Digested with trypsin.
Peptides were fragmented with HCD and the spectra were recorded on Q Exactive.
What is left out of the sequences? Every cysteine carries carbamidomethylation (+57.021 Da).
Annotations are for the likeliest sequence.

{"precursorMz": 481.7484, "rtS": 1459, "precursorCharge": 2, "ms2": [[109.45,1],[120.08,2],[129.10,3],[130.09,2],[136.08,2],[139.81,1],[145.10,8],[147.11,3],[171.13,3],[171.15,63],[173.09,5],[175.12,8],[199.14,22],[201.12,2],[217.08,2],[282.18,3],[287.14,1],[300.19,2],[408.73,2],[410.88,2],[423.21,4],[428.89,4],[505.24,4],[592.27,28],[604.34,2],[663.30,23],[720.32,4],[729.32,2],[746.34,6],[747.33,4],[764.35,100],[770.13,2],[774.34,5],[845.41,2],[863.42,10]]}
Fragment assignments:
175.12 → y1
505.24 → y4
592.27 → y5
663.30 → y6
764.35 → y7
863.42 → y8
199.14 → b2
300.19 → b3
287.14 → y2-17
746.34 → y7-18
747.33 → y7-17
845.41 → y8-18
423.21 → y8-18(2+)
282.18 → b3-18
171.15 → a2
145.10 → int(TA-28)
173.09 → int(TA)
201.12 → int(VT)
217.08 → int(SE)
Best hit: VVTASNSER (99%)
Modifications: none; Monoisotopic mass: 961.4829 Da; Explained intensity: 89%; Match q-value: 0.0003; Precursor neutral mass: 961.482 Da; Order not shown by the fragments: N6-E8